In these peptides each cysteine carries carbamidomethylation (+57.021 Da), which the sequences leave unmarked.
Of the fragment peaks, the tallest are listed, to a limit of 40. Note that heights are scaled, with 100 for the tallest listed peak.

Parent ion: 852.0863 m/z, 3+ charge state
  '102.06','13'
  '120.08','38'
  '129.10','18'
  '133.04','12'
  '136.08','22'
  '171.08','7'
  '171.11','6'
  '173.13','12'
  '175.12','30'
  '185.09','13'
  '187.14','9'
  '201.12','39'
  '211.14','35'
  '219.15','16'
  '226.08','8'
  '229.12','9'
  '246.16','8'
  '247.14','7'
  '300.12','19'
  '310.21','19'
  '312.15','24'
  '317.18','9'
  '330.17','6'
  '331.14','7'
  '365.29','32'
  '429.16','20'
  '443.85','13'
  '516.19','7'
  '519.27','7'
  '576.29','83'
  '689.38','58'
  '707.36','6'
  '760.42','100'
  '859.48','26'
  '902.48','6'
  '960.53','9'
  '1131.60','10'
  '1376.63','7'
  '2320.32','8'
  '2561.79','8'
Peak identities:
689.38,y6
760.42,y7
859.48,y8
1131.60,y11
229.12,b2
330.17,b3
129.10,y1-H2O
312.15,b3-H2O
201.12,a2
102.06,imm(E)
136.08,imm(Y)
Assignment: DLTVNQDYM[Oxidation]DLVNTGVAELKDGK - 90%
Modifications: oxidation on M9; Formula: C108H176N28O41S; Error: +4.0 ppm; Matched intensity: 41%; Protein: Lipoprotein (HMPREF9195_01444, A0AA87NQL0); Location: 118-140; Neutral mass: 2553.237 Da; Residues the ladder does not order: D1-L2, V4-V12, N13-G15, E18-K23

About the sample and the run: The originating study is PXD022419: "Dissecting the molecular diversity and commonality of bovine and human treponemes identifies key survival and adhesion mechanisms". Conditions of this sample: material: cell pellet. Digest: trypsin. The measurements were made on Q Exactive.